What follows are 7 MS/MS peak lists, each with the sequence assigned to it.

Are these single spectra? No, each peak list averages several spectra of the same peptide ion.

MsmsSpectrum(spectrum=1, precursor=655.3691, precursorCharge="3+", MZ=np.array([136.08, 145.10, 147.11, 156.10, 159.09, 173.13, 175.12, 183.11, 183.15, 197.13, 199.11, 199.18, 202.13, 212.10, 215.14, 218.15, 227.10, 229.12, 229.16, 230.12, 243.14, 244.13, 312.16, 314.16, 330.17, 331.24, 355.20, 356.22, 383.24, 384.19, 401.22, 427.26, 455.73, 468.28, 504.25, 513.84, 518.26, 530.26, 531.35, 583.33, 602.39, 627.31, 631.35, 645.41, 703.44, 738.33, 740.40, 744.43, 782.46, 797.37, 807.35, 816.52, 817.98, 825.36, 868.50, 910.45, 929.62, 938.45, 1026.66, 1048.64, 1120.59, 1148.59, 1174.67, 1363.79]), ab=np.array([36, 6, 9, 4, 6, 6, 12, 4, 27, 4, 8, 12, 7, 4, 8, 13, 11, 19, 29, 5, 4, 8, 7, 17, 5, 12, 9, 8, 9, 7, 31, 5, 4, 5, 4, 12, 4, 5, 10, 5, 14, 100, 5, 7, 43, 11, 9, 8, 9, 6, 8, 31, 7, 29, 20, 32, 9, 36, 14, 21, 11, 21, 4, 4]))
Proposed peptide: DITATVDSIPLITASILAK, carrying a sodium ion in place of a proton (+21.982 Da) at an undetermined site (prob. 0.99)
Taxon: Escherichia coli
Interpreted peaks:
y1: 147.11
y2: 218.15
y3: 331.24
y5: 531.35
y6: 602.39
y7: 703.44
y8: 816.52
y9: 929.62
y10: 1026.66
y10²⁺: 513.84
y13: 1363.79
y15²⁺: 782.46
y16²⁺: 817.98
y17²⁺: 868.50
b2: 229.12
b3: 330.17
b7: 738.33
b8: 825.36
b9: 938.45
b11: 1148.59
b3-H2O: 312.16
b8-H2O: 807.35
a8: 797.37
a9: 910.45
a11: 1120.59
IT-H2O internal: 197.13
IT internal: 215.14

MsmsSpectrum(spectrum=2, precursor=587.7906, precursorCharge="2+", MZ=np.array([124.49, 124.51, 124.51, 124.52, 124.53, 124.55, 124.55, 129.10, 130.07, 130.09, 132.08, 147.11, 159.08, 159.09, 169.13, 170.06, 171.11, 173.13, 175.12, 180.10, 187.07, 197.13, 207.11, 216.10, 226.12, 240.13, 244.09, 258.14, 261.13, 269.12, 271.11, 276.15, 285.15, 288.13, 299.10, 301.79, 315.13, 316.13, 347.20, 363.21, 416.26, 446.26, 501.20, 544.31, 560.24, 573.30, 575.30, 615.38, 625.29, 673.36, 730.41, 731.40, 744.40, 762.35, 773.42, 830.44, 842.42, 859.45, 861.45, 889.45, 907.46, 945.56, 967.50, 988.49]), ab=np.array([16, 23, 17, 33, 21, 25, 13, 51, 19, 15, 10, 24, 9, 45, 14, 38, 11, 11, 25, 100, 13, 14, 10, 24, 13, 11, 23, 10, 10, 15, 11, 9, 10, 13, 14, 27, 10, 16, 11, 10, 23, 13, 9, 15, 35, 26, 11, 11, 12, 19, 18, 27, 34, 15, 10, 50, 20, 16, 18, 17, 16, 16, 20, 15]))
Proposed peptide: WEQGVEGIEK (prob. 0.99)
Monoisotopic mass: 1173.5666 Da
Taxon: Escherichia coli
Order not fixed by the main ion series: G4-V5, G7-I8
Interpreted peaks:
y1: 147.11
y2: 276.15
y4: 446.26
y5: 575.30
y7: 731.40
y8: 859.45
y9: 988.49
b2: 316.13
y1-H2O: 129.10
y1-NH3: 130.09
y2-H2O: 258.14
y8-NH3: 842.42
a2: 288.13
immonium W: 159.09

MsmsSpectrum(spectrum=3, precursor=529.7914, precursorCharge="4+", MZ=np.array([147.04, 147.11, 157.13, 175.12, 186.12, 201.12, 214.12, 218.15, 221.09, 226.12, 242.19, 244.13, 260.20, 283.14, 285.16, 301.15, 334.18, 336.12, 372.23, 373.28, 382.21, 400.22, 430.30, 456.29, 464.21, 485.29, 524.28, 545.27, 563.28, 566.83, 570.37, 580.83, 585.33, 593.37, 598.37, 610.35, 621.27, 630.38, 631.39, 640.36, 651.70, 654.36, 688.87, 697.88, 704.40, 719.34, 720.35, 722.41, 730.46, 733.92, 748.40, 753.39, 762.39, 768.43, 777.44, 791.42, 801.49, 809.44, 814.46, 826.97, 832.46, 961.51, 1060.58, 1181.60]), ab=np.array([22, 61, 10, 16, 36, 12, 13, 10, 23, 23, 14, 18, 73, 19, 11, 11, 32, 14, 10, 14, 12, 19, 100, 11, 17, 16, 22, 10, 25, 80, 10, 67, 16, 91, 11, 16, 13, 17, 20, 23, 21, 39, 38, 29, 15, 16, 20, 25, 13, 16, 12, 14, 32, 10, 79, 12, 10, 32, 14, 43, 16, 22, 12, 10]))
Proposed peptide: YGDKVSALRGIFSEYGLLK (prob. 0.99)
Monoisotopic mass: 2115.1364 Da
Taxon: Escherichia coli
Order not fixed by the main ion series: A7-G10
Interpreted peaks:
y1: 147.11
y2: 260.20
y3: 373.28
y4: 430.30
y5: 593.37
y6: 722.41
y7: 809.44
y13²⁺: 733.92
y14²⁺: 777.44
y15²⁺: 826.97
y18³⁺: 651.70
b2: 221.09
b3: 336.12
b4: 464.21
b5: 563.28
b10²⁺: 524.28
b11²⁺: 580.83
b12²⁺: 654.36
b13²⁺: 697.88
b14²⁺: 762.39
y2-H2O: 242.19
y6-H2O: 704.40
y14-H2O²⁺: 768.43
b5-H2O: 545.27
b13-H2O²⁺: 688.87
b14-H2O²⁺: 753.39
DK internal: 244.13
GDK internal: 301.15
YGL internal: 334.18
GDKV internal: 400.22

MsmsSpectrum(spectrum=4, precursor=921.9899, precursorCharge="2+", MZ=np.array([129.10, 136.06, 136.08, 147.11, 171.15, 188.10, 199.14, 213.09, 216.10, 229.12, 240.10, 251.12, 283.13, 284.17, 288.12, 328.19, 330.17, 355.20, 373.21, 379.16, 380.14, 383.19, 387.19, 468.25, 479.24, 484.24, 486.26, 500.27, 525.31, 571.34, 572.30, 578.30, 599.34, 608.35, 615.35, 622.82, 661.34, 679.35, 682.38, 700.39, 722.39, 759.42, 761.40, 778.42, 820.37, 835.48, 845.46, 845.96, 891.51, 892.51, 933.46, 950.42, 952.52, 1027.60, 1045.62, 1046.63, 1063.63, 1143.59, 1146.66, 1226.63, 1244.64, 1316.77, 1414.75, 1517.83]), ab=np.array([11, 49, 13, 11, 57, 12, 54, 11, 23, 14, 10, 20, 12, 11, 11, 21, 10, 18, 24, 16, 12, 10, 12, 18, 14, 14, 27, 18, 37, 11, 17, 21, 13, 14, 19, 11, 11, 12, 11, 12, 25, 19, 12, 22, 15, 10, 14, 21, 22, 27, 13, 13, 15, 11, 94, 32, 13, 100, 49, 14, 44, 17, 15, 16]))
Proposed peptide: VVETGITPLINT(ph)GIAHK (prob. 0.99)
Monoisotopic mass: 1841.9652 Da
Taxon: Escherichia coli
Order not fixed by the main ion series: P8-L9, N11-T12, G13-A15
Interpreted peaks:
y1: 147.11
y2: 284.17
y5: 525.31
y7: 820.37
y8: 933.46
y10: 1143.59
y10²⁺: 572.30
y11: 1244.64
y11²⁺: 622.82
y13: 1414.75
b2: 199.14
b3: 328.19
b5: 486.26
b6: 599.34
b7: 700.39
y1-H2O: 129.10
y6-H3PO4: 608.35
y7-H3PO4: 722.39
y8-H3PO4: 835.48
y10-H3PO4: 1045.62
y11-H3PO4: 1146.66
y11-H2O: 1226.63
y13-H3PO4: 1316.77
b5-H2O: 468.25
b7-H2O: 682.38
b9-H2O: 892.51
a2: 171.15
a6: 571.34
VE internal: 229.12
ETG internal: 288.12
VET internal: 330.17
TGIT internal: 373.21
VETG internal: 387.19
y10-H3PO4+i: 1046.63

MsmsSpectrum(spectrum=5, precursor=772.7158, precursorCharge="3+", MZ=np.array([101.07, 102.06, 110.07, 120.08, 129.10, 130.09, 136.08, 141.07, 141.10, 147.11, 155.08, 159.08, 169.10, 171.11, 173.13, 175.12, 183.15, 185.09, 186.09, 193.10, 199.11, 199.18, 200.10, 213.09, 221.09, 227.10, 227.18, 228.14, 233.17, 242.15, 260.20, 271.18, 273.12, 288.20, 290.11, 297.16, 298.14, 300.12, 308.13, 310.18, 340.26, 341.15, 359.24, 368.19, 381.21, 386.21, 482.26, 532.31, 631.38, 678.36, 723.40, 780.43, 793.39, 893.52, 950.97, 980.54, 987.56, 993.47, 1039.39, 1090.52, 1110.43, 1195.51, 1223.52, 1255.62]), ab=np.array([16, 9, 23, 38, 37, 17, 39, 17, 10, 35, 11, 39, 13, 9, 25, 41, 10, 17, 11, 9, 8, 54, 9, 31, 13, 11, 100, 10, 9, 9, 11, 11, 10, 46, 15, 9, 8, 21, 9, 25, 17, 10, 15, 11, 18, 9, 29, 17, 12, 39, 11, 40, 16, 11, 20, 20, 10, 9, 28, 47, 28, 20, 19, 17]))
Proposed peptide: GEATADAAQSDALLSLGGAITAYK with a sodium ion in place of a proton (+21.982 Da) (unlocalised) (prob. 0.90)
Taxon: Escherichia coli
Interpreted peaks:
y1: 147.11
y2: 310.18
y3: 381.21
y4: 482.26
y7: 723.40
y8: 780.43
y9: 893.52
y10: 980.54
b11: 1039.39
b12: 1110.43
b13: 1223.52
y1-H2O: 129.10
y1-NH3: 130.09
b4-H2O: 341.15
a2: 159.08
a13: 1195.51
GGA internal: 186.09
LGG internal: 228.14
GAI internal: 242.15
immonium Q: 101.07
immonium E: 102.06
immonium Y: 136.08

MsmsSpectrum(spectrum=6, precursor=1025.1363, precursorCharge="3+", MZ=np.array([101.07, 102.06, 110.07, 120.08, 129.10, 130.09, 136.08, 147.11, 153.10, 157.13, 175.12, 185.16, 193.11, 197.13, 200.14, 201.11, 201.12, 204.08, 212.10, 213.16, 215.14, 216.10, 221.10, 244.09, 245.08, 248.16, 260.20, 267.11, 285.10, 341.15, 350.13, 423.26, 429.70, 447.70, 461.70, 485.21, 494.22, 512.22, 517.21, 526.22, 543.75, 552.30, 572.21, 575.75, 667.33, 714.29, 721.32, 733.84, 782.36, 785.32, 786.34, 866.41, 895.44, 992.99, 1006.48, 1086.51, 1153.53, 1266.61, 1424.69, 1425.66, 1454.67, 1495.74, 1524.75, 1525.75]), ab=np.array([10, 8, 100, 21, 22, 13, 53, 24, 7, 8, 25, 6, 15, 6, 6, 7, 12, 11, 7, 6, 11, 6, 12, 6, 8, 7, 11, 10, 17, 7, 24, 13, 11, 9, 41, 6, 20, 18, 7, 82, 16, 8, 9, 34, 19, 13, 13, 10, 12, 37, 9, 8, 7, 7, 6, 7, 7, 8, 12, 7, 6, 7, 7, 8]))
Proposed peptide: HM(ox)TADAAAHEVIEGQ(deam)ASALEELDDEYLK (prob. 0.99)
Monoisotopic mass: 3072.3870 Da
Taxon: Escherichia coli
Order not fixed by the main ion series: H1-M2, T3-D5, I12-Q15, S17-A18
Interpreted peaks:
y1: 147.11
y2: 260.20
y3: 423.26
y4: 552.30
y5: 667.33
y6: 782.36
y7: 895.44
y9: 1153.53
y10: 1266.61
y12: 1424.69
y13: 1495.74
b2: 285.10
b5: 572.21
b7: 714.29
b8: 785.32
b9²⁺: 461.70
b10²⁺: 526.22
b11²⁺: 575.75
y1-H2O: 129.10
y1-NH3: 130.09
y8-H2O: 1006.48
b2-CH4SO: 221.10
b8-CH4SO: 721.32
b10-H2O²⁺: 517.21
b11-CH4SO: 1086.51
VI-CO internal: 185.16
VI internal: 213.16
DE internal: 245.08
HE internal: 267.11
immonium E: 102.06
immonium H: 110.07
immonium Y: 136.08
b8+i: 786.34

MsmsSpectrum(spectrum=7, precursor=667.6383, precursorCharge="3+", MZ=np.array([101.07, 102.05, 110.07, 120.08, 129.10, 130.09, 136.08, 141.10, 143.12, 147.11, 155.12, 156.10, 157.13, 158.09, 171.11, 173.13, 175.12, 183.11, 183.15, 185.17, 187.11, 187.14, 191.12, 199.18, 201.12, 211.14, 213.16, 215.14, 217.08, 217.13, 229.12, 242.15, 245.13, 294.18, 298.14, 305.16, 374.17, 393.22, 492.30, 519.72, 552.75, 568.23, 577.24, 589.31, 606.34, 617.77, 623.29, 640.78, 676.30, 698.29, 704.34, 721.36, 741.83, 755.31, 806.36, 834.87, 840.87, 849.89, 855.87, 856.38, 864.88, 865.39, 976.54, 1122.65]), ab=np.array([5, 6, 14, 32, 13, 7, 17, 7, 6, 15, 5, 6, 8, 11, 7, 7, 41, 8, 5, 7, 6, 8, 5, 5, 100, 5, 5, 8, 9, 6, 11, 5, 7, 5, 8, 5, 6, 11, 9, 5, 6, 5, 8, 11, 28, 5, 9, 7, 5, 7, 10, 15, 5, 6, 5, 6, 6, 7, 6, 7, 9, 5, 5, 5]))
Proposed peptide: DLSELSTYSFVDNVAFR + a potassium ion in place of a proton (+37.956 Da) (site open) (prob. 0.90)
Taxon: Escherichia coli
Interpreted peaks:
y1: 175.12
y3: 393.22
y4: 492.30
y5: 606.34
y6: 721.36
b2: 229.12
y1-NH3: 158.09
y2-NH3: 305.16
y5-NH3: 589.31
y6-NH3: 704.34
y14-NH3²⁺: 834.87
b3-H2O: 298.14
a2: 201.12
VA-CO internal: 143.12
VA internal: 171.11
immonium F: 120.08
immonium Y: 136.08

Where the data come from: The specimen is from Escherichia coli. Fragmentation method: HCD.